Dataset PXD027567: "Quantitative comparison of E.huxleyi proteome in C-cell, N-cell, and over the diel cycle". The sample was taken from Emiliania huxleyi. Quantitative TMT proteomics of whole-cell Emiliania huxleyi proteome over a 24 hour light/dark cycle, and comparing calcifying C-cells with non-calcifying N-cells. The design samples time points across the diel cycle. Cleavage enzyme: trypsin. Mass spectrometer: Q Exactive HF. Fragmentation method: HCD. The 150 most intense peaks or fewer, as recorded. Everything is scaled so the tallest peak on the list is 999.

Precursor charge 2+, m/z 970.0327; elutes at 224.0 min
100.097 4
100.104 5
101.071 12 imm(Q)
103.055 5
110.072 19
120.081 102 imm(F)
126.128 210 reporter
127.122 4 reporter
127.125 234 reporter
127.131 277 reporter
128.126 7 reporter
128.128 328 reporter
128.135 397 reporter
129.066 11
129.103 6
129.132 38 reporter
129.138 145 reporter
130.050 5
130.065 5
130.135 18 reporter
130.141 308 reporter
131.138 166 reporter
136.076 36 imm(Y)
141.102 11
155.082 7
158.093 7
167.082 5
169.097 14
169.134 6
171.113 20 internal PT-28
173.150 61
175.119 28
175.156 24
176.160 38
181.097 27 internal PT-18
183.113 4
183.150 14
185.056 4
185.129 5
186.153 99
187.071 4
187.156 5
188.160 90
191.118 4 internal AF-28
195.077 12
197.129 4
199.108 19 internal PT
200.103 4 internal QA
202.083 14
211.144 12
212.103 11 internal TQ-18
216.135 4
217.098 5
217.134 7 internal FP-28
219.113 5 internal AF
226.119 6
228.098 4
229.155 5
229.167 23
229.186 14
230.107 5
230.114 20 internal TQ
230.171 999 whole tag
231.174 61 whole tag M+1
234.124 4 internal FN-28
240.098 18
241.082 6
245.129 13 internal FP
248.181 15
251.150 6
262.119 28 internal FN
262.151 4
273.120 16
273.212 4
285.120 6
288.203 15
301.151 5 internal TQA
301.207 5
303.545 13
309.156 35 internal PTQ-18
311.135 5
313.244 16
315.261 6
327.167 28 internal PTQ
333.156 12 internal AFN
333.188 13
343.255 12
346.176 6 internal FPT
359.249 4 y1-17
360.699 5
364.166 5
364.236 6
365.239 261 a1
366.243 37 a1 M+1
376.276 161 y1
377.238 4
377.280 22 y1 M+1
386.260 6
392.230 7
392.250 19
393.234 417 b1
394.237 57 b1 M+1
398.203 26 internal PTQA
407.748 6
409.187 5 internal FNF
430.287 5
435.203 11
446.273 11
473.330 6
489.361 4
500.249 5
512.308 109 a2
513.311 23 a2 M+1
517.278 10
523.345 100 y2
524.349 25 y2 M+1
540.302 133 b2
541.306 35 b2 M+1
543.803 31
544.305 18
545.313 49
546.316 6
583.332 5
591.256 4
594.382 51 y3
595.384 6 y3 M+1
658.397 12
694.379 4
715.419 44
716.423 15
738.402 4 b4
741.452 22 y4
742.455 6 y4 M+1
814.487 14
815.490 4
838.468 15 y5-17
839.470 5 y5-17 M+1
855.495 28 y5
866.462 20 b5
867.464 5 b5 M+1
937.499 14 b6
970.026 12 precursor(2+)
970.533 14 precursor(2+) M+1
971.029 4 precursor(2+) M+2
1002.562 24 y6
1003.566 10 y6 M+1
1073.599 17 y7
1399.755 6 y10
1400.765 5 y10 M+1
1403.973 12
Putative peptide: [TMT6plex]-YFPTQAFNFAFK[TMT6plex]
Probability: 0.99
Also possible: none found
PTMs: a TMT 6/10/11-plex tag on the N-terminus and a TMT 6/10/11-plex tag on K12
Precursor mass error: +3.2 ppm
Matched intensity: 83%
Cleavages seen: 10 of 11
Residues whose order the peaks leave open: P3-T4